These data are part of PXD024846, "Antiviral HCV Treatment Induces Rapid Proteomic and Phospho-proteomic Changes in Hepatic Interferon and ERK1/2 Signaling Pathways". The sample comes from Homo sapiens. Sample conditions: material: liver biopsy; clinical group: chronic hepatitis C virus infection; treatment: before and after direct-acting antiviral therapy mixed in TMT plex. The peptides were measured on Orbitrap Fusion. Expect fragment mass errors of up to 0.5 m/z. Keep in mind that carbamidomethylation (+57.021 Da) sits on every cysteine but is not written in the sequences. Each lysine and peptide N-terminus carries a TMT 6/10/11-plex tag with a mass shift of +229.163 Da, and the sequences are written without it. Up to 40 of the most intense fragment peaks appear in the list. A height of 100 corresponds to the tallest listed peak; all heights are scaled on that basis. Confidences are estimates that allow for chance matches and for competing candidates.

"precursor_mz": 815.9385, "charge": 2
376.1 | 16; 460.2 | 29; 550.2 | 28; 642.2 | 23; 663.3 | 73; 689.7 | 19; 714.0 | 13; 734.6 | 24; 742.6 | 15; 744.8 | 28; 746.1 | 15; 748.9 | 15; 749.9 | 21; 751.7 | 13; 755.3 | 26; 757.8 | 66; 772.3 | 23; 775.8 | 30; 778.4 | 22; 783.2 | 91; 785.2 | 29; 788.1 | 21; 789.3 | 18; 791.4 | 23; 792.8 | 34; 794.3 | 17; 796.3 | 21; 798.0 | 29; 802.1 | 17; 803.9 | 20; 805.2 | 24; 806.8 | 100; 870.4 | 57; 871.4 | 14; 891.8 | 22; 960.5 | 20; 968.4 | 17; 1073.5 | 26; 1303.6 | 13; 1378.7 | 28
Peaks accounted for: 376.1 = y1, 460.2 = b2, 550.2 = y3, 642.2 = b4-H3PO4, 663.3 = y4, 755.3 = b5-H3PO4, 778.4 = y5, 806.8 = precursor-H2O 2+, 870.4 = b6-H3PO4, 871.4 = b6-H3PO4 iso1, 960.5 = y7-H3PO4, 968.4 = b6, 1073.5 = y8-H3PO4
Candidate peptides: {"TELS(+79.97)IDISSK": "98%"}
Monoisotopic mass: 1629.8632 Da; Precursor error: -0.5 ppm; Intensity explained: 40%; Protein: Septin-9 (SEPTIN9, Q9UHD8); Position in protein: 108-117; Species: Homo sapiens; Order not shown by the fragments: T1-E2, L3-I5